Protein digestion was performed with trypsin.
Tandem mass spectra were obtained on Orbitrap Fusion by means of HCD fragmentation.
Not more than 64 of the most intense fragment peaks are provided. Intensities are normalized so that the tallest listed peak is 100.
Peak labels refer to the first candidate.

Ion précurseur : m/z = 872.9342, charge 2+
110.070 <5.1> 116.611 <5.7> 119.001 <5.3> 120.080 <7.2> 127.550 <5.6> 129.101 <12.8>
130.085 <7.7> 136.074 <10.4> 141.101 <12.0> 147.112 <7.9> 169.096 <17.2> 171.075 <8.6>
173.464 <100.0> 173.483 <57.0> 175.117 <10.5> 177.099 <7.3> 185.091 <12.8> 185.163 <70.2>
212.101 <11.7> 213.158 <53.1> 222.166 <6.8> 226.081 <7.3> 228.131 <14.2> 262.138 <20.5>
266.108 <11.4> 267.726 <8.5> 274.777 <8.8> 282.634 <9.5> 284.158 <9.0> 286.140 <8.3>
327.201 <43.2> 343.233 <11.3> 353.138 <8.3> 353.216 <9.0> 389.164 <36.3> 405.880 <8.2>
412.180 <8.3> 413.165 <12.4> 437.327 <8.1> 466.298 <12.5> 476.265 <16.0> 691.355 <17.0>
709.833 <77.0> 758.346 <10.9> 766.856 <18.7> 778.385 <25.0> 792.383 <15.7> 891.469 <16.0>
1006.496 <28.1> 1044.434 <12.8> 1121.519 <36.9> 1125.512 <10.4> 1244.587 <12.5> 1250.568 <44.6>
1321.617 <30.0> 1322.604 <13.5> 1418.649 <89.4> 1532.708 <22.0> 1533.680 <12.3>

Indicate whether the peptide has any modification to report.
Negative.

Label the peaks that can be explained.
147.112,y1+ +K
262.138,y2+ +D
476.265,y4+ +TI
691.355,y6+ +SQ
778.385,y7+ +S
891.469,y8+ +L
1006.496,y9+ +D
1121.519,y10+ +D
1250.568,y11+ +E
1321.617,y12+ +A
1418.649,y13+ +P
709.833,y13++
1532.708,y14+ +N
766.856,y14++
213.158,b2+ +VI
327.201,b3+ +N
129.101,y1-H2O+
130.085,y1-NH3+
758.346,y14-NH3++
185.163,a2+
141.101,internal-PA-CO
169.096,internal-PA
212.101,internal-NP
228.131,internal-IN
412.180,internal-NPAE
413.165,internal-PAED

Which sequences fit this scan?
VINPAEDDLSSQTIDK
Confidence: near certain

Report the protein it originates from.
Catechol O-methyltransferase domain-containing protein 1 (H4Q32_009019, A0ABQ8M448), residues 210 to 225; it is shared, with other genes numbering 1.

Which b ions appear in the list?
b2 and b3.

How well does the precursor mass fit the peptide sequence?
Calc. m/z 872.9336, error +0.7 ppm.